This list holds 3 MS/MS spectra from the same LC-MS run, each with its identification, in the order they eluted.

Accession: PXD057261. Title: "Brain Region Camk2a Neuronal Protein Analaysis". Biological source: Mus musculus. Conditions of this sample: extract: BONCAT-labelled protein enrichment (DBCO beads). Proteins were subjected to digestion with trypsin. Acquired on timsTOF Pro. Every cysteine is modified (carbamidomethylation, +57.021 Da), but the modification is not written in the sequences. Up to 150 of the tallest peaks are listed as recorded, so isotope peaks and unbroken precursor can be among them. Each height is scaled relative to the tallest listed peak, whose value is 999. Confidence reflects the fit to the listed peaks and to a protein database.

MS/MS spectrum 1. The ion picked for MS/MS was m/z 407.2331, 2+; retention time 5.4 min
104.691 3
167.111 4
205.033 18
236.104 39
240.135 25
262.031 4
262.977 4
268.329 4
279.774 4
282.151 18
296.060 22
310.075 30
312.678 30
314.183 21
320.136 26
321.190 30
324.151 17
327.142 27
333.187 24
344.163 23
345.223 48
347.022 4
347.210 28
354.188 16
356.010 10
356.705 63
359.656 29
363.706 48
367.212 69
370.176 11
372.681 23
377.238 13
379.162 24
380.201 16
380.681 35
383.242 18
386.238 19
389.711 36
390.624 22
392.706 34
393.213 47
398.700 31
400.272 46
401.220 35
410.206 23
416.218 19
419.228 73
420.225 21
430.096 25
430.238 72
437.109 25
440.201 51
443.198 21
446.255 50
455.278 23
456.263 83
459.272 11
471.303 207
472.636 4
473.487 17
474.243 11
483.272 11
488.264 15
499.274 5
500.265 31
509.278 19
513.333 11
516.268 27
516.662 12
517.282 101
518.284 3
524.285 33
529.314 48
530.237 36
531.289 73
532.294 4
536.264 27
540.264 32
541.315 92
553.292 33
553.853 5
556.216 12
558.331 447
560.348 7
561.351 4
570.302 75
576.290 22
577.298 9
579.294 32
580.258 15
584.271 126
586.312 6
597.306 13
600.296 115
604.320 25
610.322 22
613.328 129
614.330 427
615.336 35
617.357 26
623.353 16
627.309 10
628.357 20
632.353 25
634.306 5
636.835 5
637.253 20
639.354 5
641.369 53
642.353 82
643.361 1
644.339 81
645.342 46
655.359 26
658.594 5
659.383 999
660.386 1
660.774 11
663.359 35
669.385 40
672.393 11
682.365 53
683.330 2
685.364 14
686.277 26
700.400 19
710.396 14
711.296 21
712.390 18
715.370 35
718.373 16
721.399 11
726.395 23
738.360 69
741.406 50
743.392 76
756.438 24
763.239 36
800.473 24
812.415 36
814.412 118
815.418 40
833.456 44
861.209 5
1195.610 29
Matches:
- GPTSARPK 0.99
Modifications: none; Elemental formula: C34H60N12O11; Bonds covered: 6 of 7; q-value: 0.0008; From protein: Rho guanine nucleotide exchange factor 17 (Arhgef17, Q80U35); Organism: Mus musculus; Neutral mass: 812.452 Da; Order taken from the database: P7-K8
Annotated peaks:
400.272 → y3
471.303 → y4
558.331 → y5
659.383 → y6
756.438 → y7
570.302 → b6
383.242 → y3-NH3
541.315 → y5-NH3
641.369 → y6-H2O
642.353 → y6-NH3
321.190 → y6-H2O++
643.361 → y6-NH3 isotope
660.386 → y6 isotope

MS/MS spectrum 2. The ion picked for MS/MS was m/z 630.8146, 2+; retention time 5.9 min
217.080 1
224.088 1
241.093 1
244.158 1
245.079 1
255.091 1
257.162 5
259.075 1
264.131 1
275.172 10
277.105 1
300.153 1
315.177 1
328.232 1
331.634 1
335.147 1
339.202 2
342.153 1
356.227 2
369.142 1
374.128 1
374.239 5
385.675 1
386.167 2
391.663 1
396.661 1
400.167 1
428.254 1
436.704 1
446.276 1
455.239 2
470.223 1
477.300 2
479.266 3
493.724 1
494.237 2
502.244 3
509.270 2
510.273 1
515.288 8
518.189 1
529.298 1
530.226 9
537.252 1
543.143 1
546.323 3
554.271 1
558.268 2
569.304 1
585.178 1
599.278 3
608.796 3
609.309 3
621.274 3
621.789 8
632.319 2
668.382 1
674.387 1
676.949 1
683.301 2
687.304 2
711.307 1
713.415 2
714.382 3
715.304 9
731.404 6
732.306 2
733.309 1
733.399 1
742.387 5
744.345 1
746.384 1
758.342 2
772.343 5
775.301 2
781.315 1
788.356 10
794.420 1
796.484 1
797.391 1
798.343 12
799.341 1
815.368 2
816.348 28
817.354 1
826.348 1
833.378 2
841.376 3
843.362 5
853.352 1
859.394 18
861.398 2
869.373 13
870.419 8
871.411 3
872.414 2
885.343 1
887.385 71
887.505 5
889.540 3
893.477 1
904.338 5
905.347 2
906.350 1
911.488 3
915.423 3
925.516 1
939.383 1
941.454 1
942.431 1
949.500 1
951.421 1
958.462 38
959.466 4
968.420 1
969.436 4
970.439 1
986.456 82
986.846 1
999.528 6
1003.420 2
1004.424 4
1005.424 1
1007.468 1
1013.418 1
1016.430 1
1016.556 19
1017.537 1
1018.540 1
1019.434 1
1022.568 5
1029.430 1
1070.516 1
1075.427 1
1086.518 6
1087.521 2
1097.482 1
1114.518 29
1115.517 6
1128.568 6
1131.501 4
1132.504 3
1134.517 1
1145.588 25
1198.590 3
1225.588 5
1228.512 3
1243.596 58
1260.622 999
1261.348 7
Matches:
- DEERGQTAVQK 0.99
Modifications: none; Elemental formula: C50H85N17O21; Bonds covered: 10 of 10; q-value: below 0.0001; From protein: Carbonyl reductase [NADPH] 1 (Cbr1, P48758); Organism: Mus musculus; Neutral mass: 1259.615 Da; Order taken from the database: none
Annotated peaks:
275.172 → y2
374.239 → y3
546.323 → y5
674.387 → y6
731.404 → y7
887.505 → y8
1016.556 → y9
1145.588 → y10
245.079 → b2
530.226 → b4
715.304 → b6
816.348 → b7
887.385 → b8
986.456 → b9
493.724 → b9++
1114.518 → b10
257.162 → y2-H2O
356.227 → y3-H2O
428.254 → y4-NH3
529.298 → y5-NH3
714.382 → y7-NH3
999.528 → y9-NH3
1128.568 → y10-NH3
798.343 → b7-H2O
400.167 → b7-NH3++
869.373 → b8-H2O
969.436 → b9-NH3
1097.482 → b10-NH3
217.080 → a2
687.304 → a6
788.356 → a7
859.394 → a8
958.462 → a9
1086.518 → a10
1260.622 → p
799.341 → b7-H2O isotope
817.354 → b7 isotope
959.466 → a9 isotope
970.439 → b9-NH3 isotope
1087.521 → a10 isotope
1115.517 → b10 isotope

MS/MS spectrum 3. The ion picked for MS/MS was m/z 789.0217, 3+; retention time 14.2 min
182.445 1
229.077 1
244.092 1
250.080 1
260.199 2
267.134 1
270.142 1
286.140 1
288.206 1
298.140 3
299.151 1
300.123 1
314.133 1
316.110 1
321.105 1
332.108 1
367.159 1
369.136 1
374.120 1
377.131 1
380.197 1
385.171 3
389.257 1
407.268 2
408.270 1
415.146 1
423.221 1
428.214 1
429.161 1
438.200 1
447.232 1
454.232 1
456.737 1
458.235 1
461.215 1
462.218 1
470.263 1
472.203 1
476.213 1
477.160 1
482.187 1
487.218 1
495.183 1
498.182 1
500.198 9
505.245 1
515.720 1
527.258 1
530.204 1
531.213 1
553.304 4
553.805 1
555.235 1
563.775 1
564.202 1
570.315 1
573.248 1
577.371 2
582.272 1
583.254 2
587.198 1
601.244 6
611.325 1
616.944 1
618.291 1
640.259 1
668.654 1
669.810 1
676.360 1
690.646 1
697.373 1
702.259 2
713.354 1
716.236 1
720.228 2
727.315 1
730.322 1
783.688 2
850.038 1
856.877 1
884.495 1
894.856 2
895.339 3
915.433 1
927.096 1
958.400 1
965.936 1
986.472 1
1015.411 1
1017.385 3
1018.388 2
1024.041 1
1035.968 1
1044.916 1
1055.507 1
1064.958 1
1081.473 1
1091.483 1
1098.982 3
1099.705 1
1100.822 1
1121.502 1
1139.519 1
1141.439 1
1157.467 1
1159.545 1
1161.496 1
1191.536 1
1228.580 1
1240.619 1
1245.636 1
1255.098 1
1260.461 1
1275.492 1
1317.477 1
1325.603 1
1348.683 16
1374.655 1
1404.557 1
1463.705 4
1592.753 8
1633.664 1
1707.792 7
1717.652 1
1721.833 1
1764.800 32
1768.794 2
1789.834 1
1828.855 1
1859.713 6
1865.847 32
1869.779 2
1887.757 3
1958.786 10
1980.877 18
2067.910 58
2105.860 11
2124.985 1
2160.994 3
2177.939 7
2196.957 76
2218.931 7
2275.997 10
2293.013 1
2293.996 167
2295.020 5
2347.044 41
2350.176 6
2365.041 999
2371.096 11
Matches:
- APESDTGDEDQDQERDAVFLK 0.90
Modifications: none; Elemental formula: C97H149N27O42; Bonds covered: 16 of 20; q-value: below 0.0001; From protein: Erythrocyte membrane protein band 4.1 like 1 (Epb41l1, E9PV14); Organism: Mus musculus; Neutral mass: 2364.043 Da; Order taken from the database: Q11-D12, Q13-D16
Annotated peaks:
260.199 → y2
407.268 → y3
577.371 → y5
553.304 → y9++
1348.683 → y11
1463.705 → y12
1592.753 → y13
1707.792 → y14
1764.800 → y15
1865.847 → y16
1980.877 → y17
2067.910 → y18
2196.957 → y19
1098.982 → y19++
2293.996 → y20
298.140 → b3
385.171 → b4
500.198 → b5
601.244 → b6
1859.713 → b17
1958.786 → b18
2105.860 → b19
2218.931 → b20
389.257 → y3-H2O
2275.997 → y20-H2O
367.159 → b4-H2O
482.187 → b5-H2O
640.259 → b7-H2O
1044.916 → b19-NH3++
270.142 → a3
472.203 → a5
573.248 → a6
2365.041 → p
286.140 → DAV internal
314.133 → PES internal
332.108 → ESD internal
429.161 → PESD internal
408.270 → y3 isotope
553.805 → y9++ isotope